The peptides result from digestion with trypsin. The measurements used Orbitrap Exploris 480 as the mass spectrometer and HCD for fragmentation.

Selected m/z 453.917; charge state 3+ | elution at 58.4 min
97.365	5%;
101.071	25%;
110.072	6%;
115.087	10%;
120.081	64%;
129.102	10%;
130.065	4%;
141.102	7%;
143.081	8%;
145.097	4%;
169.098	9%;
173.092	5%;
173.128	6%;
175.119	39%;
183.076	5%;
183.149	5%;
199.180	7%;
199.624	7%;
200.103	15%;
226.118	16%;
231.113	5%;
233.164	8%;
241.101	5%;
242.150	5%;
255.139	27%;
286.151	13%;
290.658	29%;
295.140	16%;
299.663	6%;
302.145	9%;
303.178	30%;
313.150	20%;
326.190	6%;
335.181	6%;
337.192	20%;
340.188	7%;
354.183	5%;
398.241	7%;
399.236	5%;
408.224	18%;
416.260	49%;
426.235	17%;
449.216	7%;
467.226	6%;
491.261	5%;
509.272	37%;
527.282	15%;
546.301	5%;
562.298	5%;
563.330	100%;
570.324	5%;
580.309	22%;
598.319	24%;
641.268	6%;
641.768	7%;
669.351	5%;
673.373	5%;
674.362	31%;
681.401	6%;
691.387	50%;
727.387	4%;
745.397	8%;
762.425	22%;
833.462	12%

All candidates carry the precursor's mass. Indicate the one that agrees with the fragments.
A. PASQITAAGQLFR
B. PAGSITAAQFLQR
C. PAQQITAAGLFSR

Answer: B
Match counts for b and y ions: 7 for A, 14 for B and 2 for C.

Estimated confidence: confident
Assignments: 101.07 is imm Q, 115.09 is internal-AA-CO, 120.08 is imm F, 141.10 is a2, 143.08 is internal-AA, 145.10 is internal-TA-CO, 169.10 is b2, 173.09 is internal-TA, 175.12 is y1, 200.10 is internal-AQ, 226.12 is b3, 242.15 is internal-LQ, 286.15 is y2-NH3, 295.14 is b4-H2O, 303.18 is y2, 313.15 is b4, 398.24 is a5, 399.24 is y3-NH3, 408.22 is b5-H2O, 416.26 is y3, 426.24 is b5, 509.27 is b6-H2O, 527.28 is b6, 546.30 is y4-NH3, 563.33 is y4, 570.32 is a7, 580.31 is b7-H2O, 598.32 is b7, 669.35 is b8, 674.36 is y5-NH3, 691.39 is y5, 745.40 is y6-NH3, 762.43 is y6, 833.46 is y7